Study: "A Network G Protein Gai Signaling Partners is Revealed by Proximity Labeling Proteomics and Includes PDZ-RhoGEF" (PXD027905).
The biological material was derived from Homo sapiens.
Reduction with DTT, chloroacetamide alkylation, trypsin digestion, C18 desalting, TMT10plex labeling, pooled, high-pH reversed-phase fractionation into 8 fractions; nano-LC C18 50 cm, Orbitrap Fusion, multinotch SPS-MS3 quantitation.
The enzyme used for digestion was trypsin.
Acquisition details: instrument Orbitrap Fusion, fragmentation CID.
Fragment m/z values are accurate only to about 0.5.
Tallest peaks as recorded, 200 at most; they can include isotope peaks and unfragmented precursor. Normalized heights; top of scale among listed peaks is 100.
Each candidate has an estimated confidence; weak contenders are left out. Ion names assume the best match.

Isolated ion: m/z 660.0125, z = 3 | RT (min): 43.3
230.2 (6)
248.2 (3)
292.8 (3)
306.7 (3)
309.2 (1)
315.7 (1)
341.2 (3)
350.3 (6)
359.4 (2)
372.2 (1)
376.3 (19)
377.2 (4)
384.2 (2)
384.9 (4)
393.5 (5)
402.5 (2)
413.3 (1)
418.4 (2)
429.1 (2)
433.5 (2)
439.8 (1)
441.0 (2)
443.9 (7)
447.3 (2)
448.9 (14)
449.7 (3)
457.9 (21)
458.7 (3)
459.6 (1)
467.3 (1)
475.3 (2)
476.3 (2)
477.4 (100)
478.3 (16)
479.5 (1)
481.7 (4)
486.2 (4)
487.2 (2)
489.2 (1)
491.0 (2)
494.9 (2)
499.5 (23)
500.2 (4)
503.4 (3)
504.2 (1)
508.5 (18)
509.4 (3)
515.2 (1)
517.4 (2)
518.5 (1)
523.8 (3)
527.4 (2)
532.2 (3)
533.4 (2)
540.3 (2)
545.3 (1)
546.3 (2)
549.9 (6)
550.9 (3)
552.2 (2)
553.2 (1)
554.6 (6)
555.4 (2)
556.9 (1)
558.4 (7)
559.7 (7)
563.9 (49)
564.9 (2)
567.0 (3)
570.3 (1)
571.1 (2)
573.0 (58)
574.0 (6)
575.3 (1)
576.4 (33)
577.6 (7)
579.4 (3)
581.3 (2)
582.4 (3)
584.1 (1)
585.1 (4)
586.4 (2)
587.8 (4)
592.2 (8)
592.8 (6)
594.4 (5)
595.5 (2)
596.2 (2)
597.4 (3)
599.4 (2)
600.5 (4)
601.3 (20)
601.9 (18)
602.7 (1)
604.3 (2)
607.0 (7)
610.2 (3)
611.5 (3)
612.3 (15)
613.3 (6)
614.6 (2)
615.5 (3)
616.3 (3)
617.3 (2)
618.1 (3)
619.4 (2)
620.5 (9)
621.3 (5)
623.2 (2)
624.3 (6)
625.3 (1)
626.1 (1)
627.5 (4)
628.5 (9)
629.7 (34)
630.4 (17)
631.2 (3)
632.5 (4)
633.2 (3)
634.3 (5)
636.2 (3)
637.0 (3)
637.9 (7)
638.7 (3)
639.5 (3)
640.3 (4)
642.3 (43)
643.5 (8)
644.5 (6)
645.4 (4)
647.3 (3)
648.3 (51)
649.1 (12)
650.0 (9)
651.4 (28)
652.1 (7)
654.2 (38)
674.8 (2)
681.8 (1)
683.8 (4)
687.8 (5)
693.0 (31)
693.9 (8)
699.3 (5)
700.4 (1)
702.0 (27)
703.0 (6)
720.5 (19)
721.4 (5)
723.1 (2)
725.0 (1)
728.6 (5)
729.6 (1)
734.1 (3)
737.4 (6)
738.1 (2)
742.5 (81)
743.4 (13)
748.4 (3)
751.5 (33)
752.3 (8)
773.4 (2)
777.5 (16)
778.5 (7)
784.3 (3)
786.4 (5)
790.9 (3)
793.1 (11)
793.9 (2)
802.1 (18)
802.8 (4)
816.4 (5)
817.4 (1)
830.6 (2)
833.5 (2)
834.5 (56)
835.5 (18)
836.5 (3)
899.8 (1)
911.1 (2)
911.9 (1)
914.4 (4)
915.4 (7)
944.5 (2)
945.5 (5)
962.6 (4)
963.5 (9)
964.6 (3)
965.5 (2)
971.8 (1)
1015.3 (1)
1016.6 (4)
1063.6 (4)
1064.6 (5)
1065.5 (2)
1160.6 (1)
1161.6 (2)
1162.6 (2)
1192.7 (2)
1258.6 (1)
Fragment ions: 376.3 is y1, 477.4 is y2, 576.4 is y3, 720.5 is y5, 777.5 is y6, 834.5 is y7, 962.6 is y8, 1063.6 is y9, 612.3 is b4, 699.3 is b5, 786.4 is b6, 915.4 is b7, 1016.6 is b8, 573.0 is b9++, 601.3 is b10++, 629.7 is b11++, 702.0 is b13++, 751.5 is b14++, 802.1 is b15++, 558.4 is y3-H2O, 563.9 is b9-H2O++, 592.2 is b10-H2O++, 693.0 is b13-H2O++, 742.5 is b14-H2O++, 793.1 is b15-H2O++, 447.3 is a3, 654.2 is prec-H2O+++, 377.2 is y1 isotope, 478.3 is y2 isotope, 613.3 is b4 isotope, 700.4 is b5 isotope, 721.4 is y5 isotope, 778.5 is y6 isotope, 835.5 is y7 isotope
Peptide candidates:
#1 (tmt)-ASSHSSQ(deam)TQGGGSVTK(tmt) [0.80]
#2 (tmt)-ASSHSSQTQ(deam)GGGSVTK(tmt) [0.15]
Too few site-determining ions to place the modification firmly.
Protein's organism: Homo sapiens